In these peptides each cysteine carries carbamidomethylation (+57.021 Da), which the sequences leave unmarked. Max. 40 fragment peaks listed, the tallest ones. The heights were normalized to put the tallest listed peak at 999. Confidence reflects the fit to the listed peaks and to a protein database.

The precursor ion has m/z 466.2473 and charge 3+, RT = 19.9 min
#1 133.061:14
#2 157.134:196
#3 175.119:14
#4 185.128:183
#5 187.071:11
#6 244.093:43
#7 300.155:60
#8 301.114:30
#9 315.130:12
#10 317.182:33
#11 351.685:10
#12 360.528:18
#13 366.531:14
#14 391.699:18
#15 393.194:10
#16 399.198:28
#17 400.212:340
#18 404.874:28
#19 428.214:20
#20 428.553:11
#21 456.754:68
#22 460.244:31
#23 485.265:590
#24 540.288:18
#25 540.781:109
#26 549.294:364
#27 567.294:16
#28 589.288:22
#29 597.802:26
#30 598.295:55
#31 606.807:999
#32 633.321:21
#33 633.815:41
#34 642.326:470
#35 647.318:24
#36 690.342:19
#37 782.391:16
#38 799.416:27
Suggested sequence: LADQGLPGGGARER 99%
Elemental formula: C57H97N21O20 | Calculated mass: 1395.7219 Da | Matched intensity: 95% | Bonds covered: 8 of 13 | Neutral mass: 1395.720 Da | Stretches of unproven order: G8-E13
Peak labels:
#1 133.061:14 "unassigned"
#2 157.134:196 "a2"
#3 175.119:14 "y1"
#4 185.128:183 "b2"
#5 187.071:11 "internal AD"
#6 244.093:43 "internal DQ"
#7 300.155:60 "b3"
#8 301.114:30 "internal DQG"
#9 315.130:12 "internal ADQ"
#10 317.182:33 "unassigned"
#11 351.685:10 "y7^2+"
#12 360.528:18 "unassigned"
#13 366.531:14 "y11^3+"
#14 391.699:18 "y8-NH3^2+"
#15 393.194:10 "unassigned"
#16 399.198:28 "unassigned"
#17 400.212:340 "y8^2+"
#18 404.874:28 "y12^3+"
#19 428.214:20 "b4"
#20 428.553:11 "y13^3+"
#21 456.754:68 "y9^2+"
#22 460.244:31 "prec-H2O^3+"
#23 485.265:590 "y10^2+"
#24 540.288:18 "y11-H2O^2+"
#25 540.781:109 "y11-NH3^2+"
#26 549.294:364 "y11^2+"
#27 567.294:16 "unassigned"
#28 589.288:22 "unassigned"
#29 597.802:26 "y12-H2O^2+"
#30 598.295:55 "y12-NH3^2+"
#31 606.807:999 "y12^2+"
#32 633.321:21 "y13-H2O^2+"
#33 633.815:41 "y13-NH3^2+"
#34 642.326:470 "y13^2+"
#35 647.318:24 "unassigned"
#36 690.342:19 "unassigned"
#37 782.391:16 "y8-NH3"
#38 799.416:27 "y8"

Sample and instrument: Sample details: run type: standard. Method used for fragmentation: HCD. Source: synthetic peptides.